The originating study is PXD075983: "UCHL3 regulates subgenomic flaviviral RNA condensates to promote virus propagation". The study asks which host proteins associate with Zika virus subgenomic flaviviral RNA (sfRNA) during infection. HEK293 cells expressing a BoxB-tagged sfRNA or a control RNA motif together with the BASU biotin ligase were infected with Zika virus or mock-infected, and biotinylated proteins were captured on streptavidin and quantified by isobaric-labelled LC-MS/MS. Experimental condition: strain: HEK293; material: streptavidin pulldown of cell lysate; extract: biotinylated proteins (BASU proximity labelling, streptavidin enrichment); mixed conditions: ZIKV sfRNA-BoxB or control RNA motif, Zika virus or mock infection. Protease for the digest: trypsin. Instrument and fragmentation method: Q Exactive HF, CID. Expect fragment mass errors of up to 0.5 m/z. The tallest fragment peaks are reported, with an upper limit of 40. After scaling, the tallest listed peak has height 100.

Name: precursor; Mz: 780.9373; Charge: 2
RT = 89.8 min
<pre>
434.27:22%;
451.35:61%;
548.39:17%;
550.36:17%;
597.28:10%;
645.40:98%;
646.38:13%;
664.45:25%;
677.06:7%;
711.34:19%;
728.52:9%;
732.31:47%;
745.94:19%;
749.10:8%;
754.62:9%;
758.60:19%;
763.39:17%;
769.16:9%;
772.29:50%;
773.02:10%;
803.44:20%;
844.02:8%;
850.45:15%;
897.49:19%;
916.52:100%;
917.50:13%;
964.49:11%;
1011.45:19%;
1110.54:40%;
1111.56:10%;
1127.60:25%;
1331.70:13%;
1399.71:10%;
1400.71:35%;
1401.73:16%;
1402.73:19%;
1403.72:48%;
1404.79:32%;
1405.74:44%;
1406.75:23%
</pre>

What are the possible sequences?
[+304.2071]-EYNWNVK[+304.2071]
How sure: confident
Competing matches: none close

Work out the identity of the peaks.
  451.35 y(1)+ +K[+304.2071]
  550.36 y(2)+ +V
  664.45 y(3)+ +N
  850.45 y(4)+ +W
  964.49 y(5)+ +N
  1127.60 y(6)+ +Y
  434.27 b(1)+ +[+304.2071]-E
  597.28 b(2)+ +Y
  711.34 b(3)+ +N
  897.49 b(4)+ +W
  1011.45 b(5)+ +N
  1110.54 b(6)+ +V
  772.29 p-H2O++
  1111.56 b(6)+ iso1

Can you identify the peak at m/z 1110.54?
The peak at m/z 1110.54 is b(6)+: the first 6 residues (EYNWNV), charge 1+.

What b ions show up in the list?
b1, b2, b3, b4, b5 and b6.

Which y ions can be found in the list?
y1, y2, y3, y4, y5 and y6.